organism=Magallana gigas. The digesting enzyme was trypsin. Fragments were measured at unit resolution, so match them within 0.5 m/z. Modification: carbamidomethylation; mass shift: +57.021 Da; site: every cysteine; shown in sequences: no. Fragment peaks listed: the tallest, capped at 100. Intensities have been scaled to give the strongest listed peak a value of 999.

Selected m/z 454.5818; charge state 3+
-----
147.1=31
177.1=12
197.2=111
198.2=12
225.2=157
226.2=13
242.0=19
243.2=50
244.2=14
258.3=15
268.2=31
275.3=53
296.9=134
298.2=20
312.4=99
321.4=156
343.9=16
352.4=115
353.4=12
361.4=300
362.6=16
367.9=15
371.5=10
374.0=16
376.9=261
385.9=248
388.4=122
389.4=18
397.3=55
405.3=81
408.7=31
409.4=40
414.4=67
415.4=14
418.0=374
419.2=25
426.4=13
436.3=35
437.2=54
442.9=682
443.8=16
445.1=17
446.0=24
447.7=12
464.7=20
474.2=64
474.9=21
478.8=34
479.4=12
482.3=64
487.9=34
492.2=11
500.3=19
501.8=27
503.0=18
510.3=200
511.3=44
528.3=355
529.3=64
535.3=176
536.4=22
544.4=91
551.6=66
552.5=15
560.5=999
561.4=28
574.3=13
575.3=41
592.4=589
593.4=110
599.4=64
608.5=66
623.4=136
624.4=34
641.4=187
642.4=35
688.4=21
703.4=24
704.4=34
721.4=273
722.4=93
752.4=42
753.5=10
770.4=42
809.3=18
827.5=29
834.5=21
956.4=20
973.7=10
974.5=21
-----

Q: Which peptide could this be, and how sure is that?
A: LLALTEENSMLK
Certainty: firm, 98%

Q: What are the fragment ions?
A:
147.1	y1
243.2	y2-NH3
296.9	y5²⁺
298.2	b3
312.4	b6-H2O²⁺
321.4	b6²⁺
352.4	y6-H2O²⁺
361.4	y6²⁺
376.9	b7-H2O²⁺
385.9	b7²⁺
442.9	b8²⁺
575.3	y5-NH3
592.4	y5
593.4	y5 M+1
608.5	b11²⁺
623.4	b6-H2O
624.4	b6-H2O M+1
641.4	b6
642.4	b6 M+1
721.4	y6
722.4	y6 M+1
770.4	b7

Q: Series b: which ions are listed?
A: b3, b6, b7, b8 and b11.

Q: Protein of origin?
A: Transmembrane protein 192 (CGI_10010823, K1PIS9), residues 254 to 265 (shared; other genes: 2).